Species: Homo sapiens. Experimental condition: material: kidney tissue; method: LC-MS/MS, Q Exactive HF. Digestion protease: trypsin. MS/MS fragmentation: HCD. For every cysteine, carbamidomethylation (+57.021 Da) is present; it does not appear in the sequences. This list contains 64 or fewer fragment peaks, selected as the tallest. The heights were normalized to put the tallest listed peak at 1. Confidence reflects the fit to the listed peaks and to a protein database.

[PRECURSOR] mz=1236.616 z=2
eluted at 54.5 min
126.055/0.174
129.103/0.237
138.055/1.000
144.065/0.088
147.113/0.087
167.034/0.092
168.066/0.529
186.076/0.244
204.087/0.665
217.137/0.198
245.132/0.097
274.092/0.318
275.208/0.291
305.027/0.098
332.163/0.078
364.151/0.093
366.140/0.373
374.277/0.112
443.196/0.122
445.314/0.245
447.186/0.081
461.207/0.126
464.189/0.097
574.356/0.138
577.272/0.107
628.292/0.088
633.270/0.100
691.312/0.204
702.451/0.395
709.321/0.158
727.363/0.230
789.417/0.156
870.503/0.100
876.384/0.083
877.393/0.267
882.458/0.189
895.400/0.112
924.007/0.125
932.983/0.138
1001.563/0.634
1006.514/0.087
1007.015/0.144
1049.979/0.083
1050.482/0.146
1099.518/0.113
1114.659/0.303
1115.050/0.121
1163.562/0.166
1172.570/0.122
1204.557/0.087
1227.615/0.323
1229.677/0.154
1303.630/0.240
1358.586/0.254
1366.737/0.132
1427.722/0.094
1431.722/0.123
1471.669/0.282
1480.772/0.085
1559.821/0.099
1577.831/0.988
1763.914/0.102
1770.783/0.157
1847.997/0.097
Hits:
1) MISEFTWPNHDLPSDKEAVKK - 99%
Mods: none
Formula: C111H170N28O34S
Backbone bonds with an ion: 17 of 20
Neutral mass: 2471.217 Da
Order not fixed by the main ion series: M1-I2, P13-D15
Fragment assignments:
| m/z | ion |
|---|---|
| 1577.831 | y(14) |
| 1001.563 | y(9) |
| 702.451 | y(6) |
| 1227.615 | precursor-18^2+ |
| 275.208 | y(2) |
| 1471.669 | b(12) |
| 877.393 | b(7)-18 |
| 1358.586 | b(11) |
| 445.314 | y(4) |
| 129.103 | y(1)-18 |
| 691.312 | b(6)-18 |
| 217.137 | a(2) |
| 882.458 | y(15)^2+ |
| 1163.562 | b(20)^2+ |
| 709.321 | b(6) |
| 1770.783 | b(15) |
| 789.417 | y(14)^2+ |
| 1229.677 | y(11) |
| 1050.482 | b(18)^2+ isotope |
| 1007.015 | y(17)^2+ isotope |
| 932.983 | y(16)^2+ |
| 574.356 | y(5) |
| 1366.737 | y(12) |
| 461.207 | b(4) |
| 443.196 | b(4)-18 |
| 1099.518 | b(19)^2+ |
| 374.277 | y(3) |
| 895.400 | b(7) |
| 577.272 | int PNHDL |
| 1763.914 | y(15) |
| 1559.821 | y(14)-18 |
| 464.189 | int PNHD |
| 245.132 | b(2) |
| 364.151 | int SEF |
| 628.292 | int PSDKEA |
| 1006.514 | y(17)^2+ |
| 147.113 | y(1) |
| 1480.772 | y(13) |
| 1049.979 | b(18)^2+ |
| 332.163 | b(3) |